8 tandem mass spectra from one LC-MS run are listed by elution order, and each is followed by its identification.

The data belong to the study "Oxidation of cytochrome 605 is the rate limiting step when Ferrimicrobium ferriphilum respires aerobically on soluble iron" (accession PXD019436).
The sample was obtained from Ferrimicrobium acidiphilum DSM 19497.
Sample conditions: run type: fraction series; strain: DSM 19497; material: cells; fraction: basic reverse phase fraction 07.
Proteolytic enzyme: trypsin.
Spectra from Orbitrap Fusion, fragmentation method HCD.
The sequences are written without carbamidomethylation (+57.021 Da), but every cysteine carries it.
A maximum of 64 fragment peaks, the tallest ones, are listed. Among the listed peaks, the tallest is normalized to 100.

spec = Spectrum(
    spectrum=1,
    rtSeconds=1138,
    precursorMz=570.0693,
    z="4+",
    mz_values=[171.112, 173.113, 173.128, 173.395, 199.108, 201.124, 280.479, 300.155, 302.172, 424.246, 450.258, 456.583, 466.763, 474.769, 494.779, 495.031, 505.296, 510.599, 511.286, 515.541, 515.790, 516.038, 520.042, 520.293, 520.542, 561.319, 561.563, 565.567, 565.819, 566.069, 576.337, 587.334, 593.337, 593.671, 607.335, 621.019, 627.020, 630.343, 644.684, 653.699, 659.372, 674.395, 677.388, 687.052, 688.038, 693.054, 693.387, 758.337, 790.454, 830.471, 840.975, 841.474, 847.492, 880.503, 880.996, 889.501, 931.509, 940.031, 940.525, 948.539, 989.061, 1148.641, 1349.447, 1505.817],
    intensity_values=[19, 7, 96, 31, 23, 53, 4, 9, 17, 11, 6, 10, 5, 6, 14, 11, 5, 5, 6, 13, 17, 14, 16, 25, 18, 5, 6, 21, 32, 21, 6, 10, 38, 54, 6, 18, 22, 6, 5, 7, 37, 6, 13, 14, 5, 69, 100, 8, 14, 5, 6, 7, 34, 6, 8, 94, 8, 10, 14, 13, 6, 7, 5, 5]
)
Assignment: TVTPTPTTTTKTVTPTAKTTTK
Estimated confidence: probable, 90%
Calculated mass: 2276.2475 Da
Matched intensity: 81%
Order not fixed by the main ion series: T1-V2, T8-V13, P15-K18, T19-K22
Annotated peaks:
ion	m/z
internal TP-CO	171.112
a2	173.128
internal TP	199.108
b2	201.124
internal TPT	300.155
b3	302.172
y8 2+	424.246
y4	450.258
y9 2+	474.769
y19 4+	494.779
y19 4+ isotope	495.031
y10-NH3 2+	515.790
y20 4+	520.042
y20 4+ isotope	520.293
y20 4+ 2nd isotope	520.542
y5-NH3	561.319
precursor-H2O 4+	565.567
precursor-NH3 4+	565.819
precursor-NH3 4+ isotope	566.069
y17 3+	593.337
y17 3+ isotope	593.671
y18 3+	627.020
internal PTTTTK	630.343
y19 3+	659.372
y20 3+	693.054
y20 3+ isotope	693.387
y15 2+	790.454
y8-NH3	830.471
y16 2+	840.975
y16 2+ isotope	841.474
y8	847.492
y17-H2O 2+	880.503
y17-NH3 2+	880.996
y17 2+	889.501
y9-NH3	931.509
y18 2+	940.031
y18 2+ isotope	940.525
y9	948.539

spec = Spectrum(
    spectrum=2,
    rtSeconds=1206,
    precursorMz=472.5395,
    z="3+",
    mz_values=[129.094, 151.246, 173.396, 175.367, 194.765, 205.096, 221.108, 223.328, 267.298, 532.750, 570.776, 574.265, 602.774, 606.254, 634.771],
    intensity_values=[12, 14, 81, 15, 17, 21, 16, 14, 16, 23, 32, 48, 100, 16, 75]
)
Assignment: FGM[Oxidation]DM[Oxidation]GDRDIAR
Estimated confidence: probable, 90%
Calculated mass: 1414.5969 Da
Matched intensity: 57%
Order not fixed by the main ion series: D4-R12
Annotated peaks:
ion	m/z
b2	205.096
y9 2+	532.750
y10-CH4SO 2+	574.265
y11-CH4SO 2+	602.774
y10 2+	606.254
y11 2+	634.771

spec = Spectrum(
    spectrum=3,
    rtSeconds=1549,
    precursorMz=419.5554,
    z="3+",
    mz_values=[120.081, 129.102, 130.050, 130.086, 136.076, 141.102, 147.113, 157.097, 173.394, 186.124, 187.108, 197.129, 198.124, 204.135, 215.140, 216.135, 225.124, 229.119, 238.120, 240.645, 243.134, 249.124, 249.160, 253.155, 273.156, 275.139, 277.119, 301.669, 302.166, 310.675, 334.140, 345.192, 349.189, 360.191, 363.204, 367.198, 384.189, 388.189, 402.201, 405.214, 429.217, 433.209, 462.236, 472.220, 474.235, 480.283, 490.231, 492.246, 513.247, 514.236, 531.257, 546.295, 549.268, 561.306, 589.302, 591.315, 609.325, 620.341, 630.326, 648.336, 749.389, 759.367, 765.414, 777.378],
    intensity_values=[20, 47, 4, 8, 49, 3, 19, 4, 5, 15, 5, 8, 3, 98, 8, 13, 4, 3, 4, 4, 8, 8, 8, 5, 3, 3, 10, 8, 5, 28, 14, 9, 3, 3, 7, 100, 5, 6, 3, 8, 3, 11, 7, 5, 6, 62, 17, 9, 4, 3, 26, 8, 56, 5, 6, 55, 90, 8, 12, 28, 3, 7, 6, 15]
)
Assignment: SKFEGVELYGK
Estimated confidence: secure, 99%
Calculated mass: 1255.6449 Da
Matched intensity: 85%
Order not fixed by the main ion series: S1-K2
Annotated peaks:
ion	m/z
immonium F	120.081
y1-H2O	129.102
y1-NH3	130.086
immonium Y	136.076
y1	147.113
internal GV	157.097
y2-H2O	186.124
y2-NH3	187.108
b2-H2O	198.124
y2	204.135
internal EL-CO	215.140
b2	216.135
internal EL-H2O	225.124
internal VE	229.119
y4 2+	240.645
internal EL	243.134
internal FE-CO	249.124
b5 2+	275.139
internal FE	277.119
internal FEG	334.140
b3-H2O	345.192
y3-H2O	349.189
b3	363.204
y3	367.198
internal KFE	405.214
internal FEGV	433.209
internal KFEG	462.236
b4-H2O	474.235
y4	480.283
b4	492.246
b5-H2O	531.257
b5	549.268
y5-H2O	591.315
y5	609.325
a6	620.341
b6-H2O	630.326
b6	648.336
a7	749.389
b7-H2O	759.367
y7	765.414
b7	777.378

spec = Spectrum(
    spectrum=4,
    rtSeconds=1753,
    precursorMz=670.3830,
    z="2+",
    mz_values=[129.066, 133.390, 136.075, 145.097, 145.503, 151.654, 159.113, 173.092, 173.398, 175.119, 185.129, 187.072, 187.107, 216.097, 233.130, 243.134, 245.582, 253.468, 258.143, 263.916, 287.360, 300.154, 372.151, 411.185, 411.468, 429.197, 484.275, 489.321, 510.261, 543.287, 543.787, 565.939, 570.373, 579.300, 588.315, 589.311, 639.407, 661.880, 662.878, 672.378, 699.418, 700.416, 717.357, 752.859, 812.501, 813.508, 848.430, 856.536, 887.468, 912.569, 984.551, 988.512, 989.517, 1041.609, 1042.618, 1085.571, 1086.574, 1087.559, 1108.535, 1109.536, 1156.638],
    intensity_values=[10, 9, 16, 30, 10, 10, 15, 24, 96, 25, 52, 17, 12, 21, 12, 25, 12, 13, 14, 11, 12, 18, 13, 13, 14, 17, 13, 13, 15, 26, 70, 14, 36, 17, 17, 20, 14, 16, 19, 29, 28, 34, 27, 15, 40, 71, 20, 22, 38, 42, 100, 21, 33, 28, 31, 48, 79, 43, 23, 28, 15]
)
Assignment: EGLEVIEPLGKR
Estimated confidence: probable, 90%
Calculated mass: 1338.7507 Da
Matched intensity: 14%
Order not fixed by the main ion series: E1-G2, P8-K11
Annotated peaks:
ion	m/z
y1	175.119
b2	187.072
b3	300.154
b4-H2O	411.185
b4	429.197
b5-H2O	510.261
y5	570.373
precursor-NH3 2+	661.880
y6	699.418
y7	812.501

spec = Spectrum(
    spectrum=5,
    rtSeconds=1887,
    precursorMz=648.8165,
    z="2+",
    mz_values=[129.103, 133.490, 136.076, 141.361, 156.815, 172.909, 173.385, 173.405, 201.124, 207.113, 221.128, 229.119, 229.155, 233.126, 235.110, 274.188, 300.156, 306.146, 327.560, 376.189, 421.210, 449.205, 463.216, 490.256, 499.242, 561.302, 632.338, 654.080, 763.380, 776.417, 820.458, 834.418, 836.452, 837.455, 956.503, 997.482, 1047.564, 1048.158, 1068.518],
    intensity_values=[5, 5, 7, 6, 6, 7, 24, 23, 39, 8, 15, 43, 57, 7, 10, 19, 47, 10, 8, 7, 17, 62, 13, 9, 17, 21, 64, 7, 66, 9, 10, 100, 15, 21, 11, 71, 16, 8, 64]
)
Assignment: DIAYAMAATDVR
Estimated confidence: secure, 99%
Calculated mass: 1295.6180 Da
Matched intensity: 63%
Order not fixed by the main ion series: D1-I2, A8-D10, V11-R12
Annotated peaks:
ion	m/z
immonium Y	136.076
a2	201.124
internal AY-CO	207.113
b2	229.119
internal AY	235.110
y2	274.188
b3	300.156
internal AYA	306.146
b4	463.216
y9 2+	499.242
y5	561.302
y6	632.338
y7	763.380
y8	834.418
y9	997.482
y10	1068.518

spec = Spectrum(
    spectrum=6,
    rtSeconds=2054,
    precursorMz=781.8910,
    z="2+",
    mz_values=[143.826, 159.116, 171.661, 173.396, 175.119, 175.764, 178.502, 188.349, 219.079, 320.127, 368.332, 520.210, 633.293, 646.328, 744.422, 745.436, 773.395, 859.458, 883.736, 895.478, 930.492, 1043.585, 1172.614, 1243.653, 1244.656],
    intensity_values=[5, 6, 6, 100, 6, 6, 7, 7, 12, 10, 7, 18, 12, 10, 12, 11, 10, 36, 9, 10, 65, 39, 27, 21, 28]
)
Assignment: ATM[Oxidation]AELADLDVIER
Estimated confidence: secure, 99%
Calculated mass: 1561.7658 Da
Matched intensity: 59%
Order not fixed by the main ion series: A1-M3, L9-E13
Annotated peaks:
ion	m/z
y1	175.119
internal M[Oxidation]A	219.079
b3	320.127
b5	520.210
b6	633.293
y6	744.422
y7	859.458
y8	930.492
y9	1043.585
y10	1172.614
y11	1243.653
y11 isotope	1244.656

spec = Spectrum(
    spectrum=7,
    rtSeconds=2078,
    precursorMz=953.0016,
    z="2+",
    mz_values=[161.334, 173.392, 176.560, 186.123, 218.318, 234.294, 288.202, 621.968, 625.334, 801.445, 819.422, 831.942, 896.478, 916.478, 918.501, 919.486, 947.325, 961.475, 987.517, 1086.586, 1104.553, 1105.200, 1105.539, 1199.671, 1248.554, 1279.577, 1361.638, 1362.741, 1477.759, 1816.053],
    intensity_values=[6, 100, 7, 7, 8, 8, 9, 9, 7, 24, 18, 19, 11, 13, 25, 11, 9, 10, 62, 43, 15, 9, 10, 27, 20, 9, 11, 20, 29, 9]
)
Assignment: LEGKDYLVADGDVLEIR
Estimated confidence: secure, 99%
Calculated mass: 1903.9891 Da
Matched intensity: 55%
Order not fixed by the main ion series: L1-E2, G3-K4, G11-E15, I16-R17
Annotated peaks:
ion	m/z
internal GK	186.123
y2	288.202
y7	801.445
b7	819.422
y15 2+	831.942
y8	916.478
b8	918.501
y9	987.517
y10	1086.586
b10	1104.553
y11	1199.671
y12	1362.741
y13	1477.759

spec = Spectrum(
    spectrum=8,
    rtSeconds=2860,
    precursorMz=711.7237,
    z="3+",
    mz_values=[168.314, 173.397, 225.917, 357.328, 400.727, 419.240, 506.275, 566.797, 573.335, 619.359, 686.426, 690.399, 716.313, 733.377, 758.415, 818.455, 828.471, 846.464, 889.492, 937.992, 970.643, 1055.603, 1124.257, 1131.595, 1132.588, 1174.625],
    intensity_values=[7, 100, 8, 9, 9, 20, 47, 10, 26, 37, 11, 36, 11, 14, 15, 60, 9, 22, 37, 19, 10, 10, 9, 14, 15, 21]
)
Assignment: TSKDSLTILGDLAQAISPFR
Estimated confidence: secure, 99%
Calculated mass: 2132.1477 Da
Matched intensity: 54%
Order not fixed by the main ion series: T1-T7, G10-D11, P18-R20
Annotated peaks:
ion	m/z
y7-H2O 2+	400.727
y3	419.240
y4	506.275
y5	619.359
y6	690.399
b7	733.377
y7	818.455
b8	846.464
y8	889.492
b11	1131.595
y11	1174.625